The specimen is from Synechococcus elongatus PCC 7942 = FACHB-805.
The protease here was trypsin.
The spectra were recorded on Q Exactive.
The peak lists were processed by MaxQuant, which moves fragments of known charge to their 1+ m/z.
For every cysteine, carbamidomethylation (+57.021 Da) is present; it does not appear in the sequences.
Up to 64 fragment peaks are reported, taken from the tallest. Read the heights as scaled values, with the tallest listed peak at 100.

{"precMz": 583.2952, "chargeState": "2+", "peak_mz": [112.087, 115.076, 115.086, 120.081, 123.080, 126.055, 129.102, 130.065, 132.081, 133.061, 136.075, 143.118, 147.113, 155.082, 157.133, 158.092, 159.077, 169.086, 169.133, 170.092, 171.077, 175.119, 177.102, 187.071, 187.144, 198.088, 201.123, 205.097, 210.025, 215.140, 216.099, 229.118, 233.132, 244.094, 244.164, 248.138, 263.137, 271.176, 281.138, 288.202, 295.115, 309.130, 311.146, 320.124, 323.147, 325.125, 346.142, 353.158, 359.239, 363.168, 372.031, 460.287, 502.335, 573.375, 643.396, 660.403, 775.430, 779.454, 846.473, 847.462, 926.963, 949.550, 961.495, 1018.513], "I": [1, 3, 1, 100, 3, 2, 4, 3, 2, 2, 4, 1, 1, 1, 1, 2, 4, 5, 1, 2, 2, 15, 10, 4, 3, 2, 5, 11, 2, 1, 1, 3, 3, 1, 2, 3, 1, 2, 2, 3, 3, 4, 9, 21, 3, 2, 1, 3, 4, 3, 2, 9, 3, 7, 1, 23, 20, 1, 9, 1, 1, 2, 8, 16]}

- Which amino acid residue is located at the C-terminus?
  R = arginine.

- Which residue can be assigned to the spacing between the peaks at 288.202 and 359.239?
  Here the gap is 71.037, a match for alanine (A) with its residue mass of 71.037.

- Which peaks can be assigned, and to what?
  {"y1": 175.119, "y2": 288.202, "y3": 359.239, "y4": 460.287, "y5": 573.375, "y6": 660.403, "y7": 775.430, "y8": 846.473, "y9": 961.495, "y10": 1018.513, "b2": 205.097, "b3": 320.124, "y1-NH3": 158.092, "y2-NH3": 271.176, "a2": 177.102, "int(DA-CO)": 159.077, "int(DA)": 187.071, "int(LT-CO)": 187.144, "int(SL)": 201.123, "int(LT)": 215.140, "int(GDA)": 244.094, "imm. R-NH3": 112.087, "imm. F": 120.081}

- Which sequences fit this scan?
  {"FGDADSLTALR": "99%"}

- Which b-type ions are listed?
  b2 and b3.

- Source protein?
  DEAD/DEAH box helicase-like (Synpcc7942_0874, Q31PW5), residues 731 to 741 (other genes whose proteins hold it: 1).

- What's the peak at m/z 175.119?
  What appears at m/z 175.119 is y1, namely the last residue (R), charge 1+.

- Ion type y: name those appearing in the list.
  y1, y2, y3, y4, y5, y6, y7, y8, y9 and y10.